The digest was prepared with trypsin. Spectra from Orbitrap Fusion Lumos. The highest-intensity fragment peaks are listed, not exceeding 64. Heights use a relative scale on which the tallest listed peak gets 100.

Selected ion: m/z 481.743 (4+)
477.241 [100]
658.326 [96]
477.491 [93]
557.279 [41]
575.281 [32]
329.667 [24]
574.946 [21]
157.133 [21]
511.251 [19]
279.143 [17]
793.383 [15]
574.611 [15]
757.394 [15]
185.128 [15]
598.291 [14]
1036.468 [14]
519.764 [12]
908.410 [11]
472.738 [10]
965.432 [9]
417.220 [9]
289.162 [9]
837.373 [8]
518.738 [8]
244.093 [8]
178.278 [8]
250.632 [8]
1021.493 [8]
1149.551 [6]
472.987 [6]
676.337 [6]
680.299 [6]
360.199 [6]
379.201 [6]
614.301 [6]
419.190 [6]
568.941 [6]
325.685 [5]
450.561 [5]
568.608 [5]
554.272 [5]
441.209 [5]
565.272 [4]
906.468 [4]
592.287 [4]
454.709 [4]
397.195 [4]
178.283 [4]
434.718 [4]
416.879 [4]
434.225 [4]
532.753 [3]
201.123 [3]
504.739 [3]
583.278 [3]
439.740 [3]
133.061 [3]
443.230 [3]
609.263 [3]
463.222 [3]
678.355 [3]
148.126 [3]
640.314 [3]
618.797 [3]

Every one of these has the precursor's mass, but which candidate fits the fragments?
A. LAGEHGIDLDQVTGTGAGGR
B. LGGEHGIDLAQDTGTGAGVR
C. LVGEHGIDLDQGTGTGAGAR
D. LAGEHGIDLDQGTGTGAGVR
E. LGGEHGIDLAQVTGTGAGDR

A fits best.

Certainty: 0.99
Fragment matches:
ion	m/z
precursor-H2O++++	477.241
y8-H2O+	658.326
precursor-NH3++++	477.491
y7-H2O+	557.279
y8-H2O++	329.667
a2+	157.133
b10++	511.251
y7-H2O++	279.143
b8+	793.383
y9-H2O+	757.394
b2+	185.128
y5+	417.220
y3+	289.162
internal-DQ	244.093
y6-H2O++	250.632
b10+	1021.493
b11+	1149.551
y8+	676.337
y4+	360.199
y9-H2O++	379.201
b6+	565.272
b9+	906.468
b8++	397.195
internal-VT	201.123
y10-H2O++	443.230
b7+	678.355